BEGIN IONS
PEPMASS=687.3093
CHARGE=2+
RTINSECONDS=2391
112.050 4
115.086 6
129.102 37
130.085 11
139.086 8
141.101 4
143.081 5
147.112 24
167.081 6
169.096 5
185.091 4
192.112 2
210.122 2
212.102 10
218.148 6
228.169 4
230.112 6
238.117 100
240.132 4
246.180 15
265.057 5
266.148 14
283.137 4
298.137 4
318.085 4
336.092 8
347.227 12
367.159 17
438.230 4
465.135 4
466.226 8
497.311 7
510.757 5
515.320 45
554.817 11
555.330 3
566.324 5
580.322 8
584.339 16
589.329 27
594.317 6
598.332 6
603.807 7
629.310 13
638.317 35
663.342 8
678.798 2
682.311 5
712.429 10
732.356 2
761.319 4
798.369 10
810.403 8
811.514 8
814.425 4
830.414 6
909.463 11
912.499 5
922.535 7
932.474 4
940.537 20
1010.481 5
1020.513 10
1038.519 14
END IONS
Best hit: S[+79.9663]PAEVKS[+79.9663]PATVK (almost certain)
Modifications: phosphorylation on S1 and phosphorylation on S7
Mass error: -0.0 ppm
Backbone bonds with an ion: 10 of 11
Protein match: Neurofilament heavy polypeptide (Nefh, P16884)
Species: Rattus norvegicus
Residues the ladder does not order: P8-A9
Peak assignments: 147.11 y1 +K; 246.18 y2 +V; 347.23 y3 +T; 515.32 y5 +PA; 682.31 y6 +S[+79.9663]; 810.40 y7 +K; 1038.52 y9 +EV; 603.81 y11++ +PA; 265.06 b2 +S[+79.9663]P; 336.09 b3 +A; 465.14 b4 +E; 129.10 y1-H2O; 130.09 y1-NH3; 228.17 y2-H2O; 497.31 y5-H2O; 584.34 y6-H3PO4; 712.43 y7-H3PO4; 940.54 y9-H3PO4; 1020.51 y9-H2O; 510.76 y9-H2O++; 554.82 y11-H3PO4++; 167.08 b2-H3PO4; 238.12 b3-H3PO4; 318.09 b3-H2O; 367.16 b4-H3PO4; 466.23 b5-H3PO4; 594.32 b6-H3PO4; 761.32 b7-H3PO4; 638.32 prec-H3PO4++; 678.80 prec-NH3++; 141.10 internal PA-CO; 169.10 internal PA; 298.14 internal PAE

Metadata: The study's record names Macaca mulatta and Rattus norvegicus. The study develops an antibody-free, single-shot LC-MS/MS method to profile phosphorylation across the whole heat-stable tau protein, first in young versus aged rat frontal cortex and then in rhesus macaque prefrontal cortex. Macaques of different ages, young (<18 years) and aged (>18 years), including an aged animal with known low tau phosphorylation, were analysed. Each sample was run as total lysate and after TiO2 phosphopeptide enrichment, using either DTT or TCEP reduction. enzyme=trypsin. Which instrument? Q Exactive.